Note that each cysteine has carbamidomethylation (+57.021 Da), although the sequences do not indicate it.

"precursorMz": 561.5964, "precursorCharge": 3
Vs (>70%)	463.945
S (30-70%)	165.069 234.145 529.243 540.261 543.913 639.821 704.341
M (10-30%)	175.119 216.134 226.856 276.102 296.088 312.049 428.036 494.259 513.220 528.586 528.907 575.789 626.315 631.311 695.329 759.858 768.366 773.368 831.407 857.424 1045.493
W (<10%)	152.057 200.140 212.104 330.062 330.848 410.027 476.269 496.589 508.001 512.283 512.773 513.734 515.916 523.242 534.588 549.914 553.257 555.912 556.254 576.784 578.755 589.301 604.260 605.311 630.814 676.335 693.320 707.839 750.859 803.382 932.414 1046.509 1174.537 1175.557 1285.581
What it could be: {"M[+15.9949]QEQYRPEEIESK": 0.99}
Mods: oxidation on M1
Molecular formula: C70H111N19O27S
Monoisotopic mass: 1681.7618 Da
Mass error: +3.3 ppm
Cleavages seen: 9 of 12
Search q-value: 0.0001
Species: Escherichia coli
Matched peaks: y2 +SK (234.145) | y4 +IE (476.269) | y5 +E (605.311) | y7 +PE (831.407) | y8²⁺ +R (494.259) | y9²⁺ +Y (575.789) | y10²⁺ +Q (639.821) | y11²⁺ +E (704.341) | y12²⁺ +Q (768.366) | b2 +M[+15.9949]Q (276.102) | b9²⁺ (604.260) | y2-H2O (216.134) | y10-H2O²⁺ (630.814) | y10-NH3²⁺ (631.311) | y11-H2O²⁺ (695.329) | y12-NH3²⁺ (759.858) | b2-CH4SO (212.104) | precursor-CH4SO³⁺ (540.261) | precursor-NH3³⁺ (555.912)

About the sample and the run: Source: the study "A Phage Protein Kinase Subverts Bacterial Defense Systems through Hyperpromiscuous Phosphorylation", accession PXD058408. The specimen is from Escherichia coli. Conditions of this sample: material: cells. The digesting enzyme was trypsin. Fragment ions were generated by HCD.